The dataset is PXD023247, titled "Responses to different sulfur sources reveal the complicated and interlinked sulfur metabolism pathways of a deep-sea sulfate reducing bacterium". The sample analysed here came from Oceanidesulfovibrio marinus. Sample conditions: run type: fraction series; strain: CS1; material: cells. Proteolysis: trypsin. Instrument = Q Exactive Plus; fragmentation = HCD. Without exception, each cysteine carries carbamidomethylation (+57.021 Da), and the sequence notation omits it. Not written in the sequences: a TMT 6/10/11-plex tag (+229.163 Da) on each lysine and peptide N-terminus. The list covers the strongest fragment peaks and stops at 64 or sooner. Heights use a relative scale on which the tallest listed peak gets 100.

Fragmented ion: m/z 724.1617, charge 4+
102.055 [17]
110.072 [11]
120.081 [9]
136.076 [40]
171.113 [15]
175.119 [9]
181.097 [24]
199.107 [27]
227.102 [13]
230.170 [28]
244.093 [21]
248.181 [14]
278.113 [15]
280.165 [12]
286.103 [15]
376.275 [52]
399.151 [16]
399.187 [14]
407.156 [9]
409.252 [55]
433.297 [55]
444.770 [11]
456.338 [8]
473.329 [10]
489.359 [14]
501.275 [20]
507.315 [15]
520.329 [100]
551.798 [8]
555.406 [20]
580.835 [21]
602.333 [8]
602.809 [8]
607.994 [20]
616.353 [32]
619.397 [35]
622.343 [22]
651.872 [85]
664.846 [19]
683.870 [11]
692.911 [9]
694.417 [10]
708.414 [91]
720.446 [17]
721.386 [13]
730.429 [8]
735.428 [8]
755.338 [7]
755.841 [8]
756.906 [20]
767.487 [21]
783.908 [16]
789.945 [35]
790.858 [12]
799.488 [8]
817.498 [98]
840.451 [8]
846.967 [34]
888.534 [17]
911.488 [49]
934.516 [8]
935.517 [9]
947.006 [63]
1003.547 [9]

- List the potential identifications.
  ILVPDQHQAAIYNEAIAPTVSGK
Conf.: 0.99

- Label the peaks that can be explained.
  * 102.055 = E immonium
* 110.072 = H immonium
* 136.076 = Y immonium
* 171.113 = internal PT-CO
* 181.097 = internal PT-H2O
* 199.107 = internal PT
* 230.170 = cleaved tag
* 244.093 = internal DQ
* 278.113 = internal YN
* 376.275 = y1
* 407.156 = internal YNE
* 409.252 = y6++
* 433.297 = y2
* 444.770 = y7++
* 456.338 = b2
* 520.329 = y3
* 555.406 = b3
* 580.835 = b8++
* 616.353 = b9++
* 619.397 = y4
* 651.872 = b10++
* 708.414 = b11++
* 720.446 = y5
* 767.487 = b5
* 789.945 = b12++
* 799.488 = y6-H2O
* 817.498 = y6
* 846.967 = b13++
* 888.534 = y7
* 911.488 = b14++
* 947.006 = b15++
* 1003.547 = b16++

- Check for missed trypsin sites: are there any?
  Missed cleavages: none.

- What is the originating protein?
  Ketol-acid reductoisomerase (NADP(+)) (ilvC, A0A6P1ZGI2), residues 78 to 100.